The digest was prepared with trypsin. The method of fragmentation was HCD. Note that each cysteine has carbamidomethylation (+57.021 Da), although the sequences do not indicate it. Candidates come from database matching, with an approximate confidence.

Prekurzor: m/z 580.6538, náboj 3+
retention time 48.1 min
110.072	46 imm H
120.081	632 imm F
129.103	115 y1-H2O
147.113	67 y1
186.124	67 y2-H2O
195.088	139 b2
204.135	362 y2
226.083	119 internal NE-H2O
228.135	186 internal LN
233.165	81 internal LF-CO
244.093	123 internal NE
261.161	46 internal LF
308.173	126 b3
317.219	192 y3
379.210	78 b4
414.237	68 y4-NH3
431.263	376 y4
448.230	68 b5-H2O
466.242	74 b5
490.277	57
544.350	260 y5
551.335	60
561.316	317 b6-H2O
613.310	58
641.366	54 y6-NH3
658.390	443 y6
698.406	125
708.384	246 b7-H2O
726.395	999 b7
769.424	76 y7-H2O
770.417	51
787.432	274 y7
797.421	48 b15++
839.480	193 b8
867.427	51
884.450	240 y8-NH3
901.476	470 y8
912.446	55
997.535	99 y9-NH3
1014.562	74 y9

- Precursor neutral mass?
  Evaluating 3 × (m/z − 1.00728) gives 1738.940 Da.

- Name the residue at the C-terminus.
  Lysine, i.e. K.

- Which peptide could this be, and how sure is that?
  GHLASLFLNENINLGK, firm

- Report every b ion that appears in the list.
  b2, b3, b4, b5, b7, b8 and b15.

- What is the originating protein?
  E3 ubiquitin-protein ligase MYLIP (MYLIP, Q8WY64), residues 294 to 309.